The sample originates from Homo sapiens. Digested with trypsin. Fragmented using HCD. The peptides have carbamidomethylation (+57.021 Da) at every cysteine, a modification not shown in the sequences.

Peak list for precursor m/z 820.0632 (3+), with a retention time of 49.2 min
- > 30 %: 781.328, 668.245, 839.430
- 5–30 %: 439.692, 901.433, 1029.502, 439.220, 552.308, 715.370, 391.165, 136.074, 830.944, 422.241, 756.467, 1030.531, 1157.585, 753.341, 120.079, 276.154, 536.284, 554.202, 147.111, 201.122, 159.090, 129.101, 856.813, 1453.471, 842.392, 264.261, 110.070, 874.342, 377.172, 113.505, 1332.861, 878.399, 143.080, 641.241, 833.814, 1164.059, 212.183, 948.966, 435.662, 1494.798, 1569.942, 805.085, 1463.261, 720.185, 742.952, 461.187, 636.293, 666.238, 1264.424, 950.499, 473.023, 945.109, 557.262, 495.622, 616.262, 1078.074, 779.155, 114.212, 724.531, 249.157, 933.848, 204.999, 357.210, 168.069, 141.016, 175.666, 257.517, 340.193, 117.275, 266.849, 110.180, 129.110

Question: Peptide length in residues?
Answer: 19 residues in total.

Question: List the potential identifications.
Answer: [Acetyl]-MDHQNIPPLNNLQWYIYEK, 99%

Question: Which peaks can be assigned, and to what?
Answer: 147.111 is y1+; 276.154 is y2+; 439.220 is y3+; 552.308 is y4+; 715.370 is y5+; 901.433 is y6+; 1029.502 is y7+; 839.430 is y13++; 554.202 is b4+; 668.245 is b5+; 781.328 is b6+; 391.165 is b6++; 878.399 is b7+; 439.692 is b7++; 129.101 is y1-H2O+; 422.241 is int(NIPP); 536.284 is int(PPLNN); 110.070 is imm. H; 136.074 is imm. Y; 159.090 is imm. W

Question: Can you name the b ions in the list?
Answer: b4, b5, b6 and b7.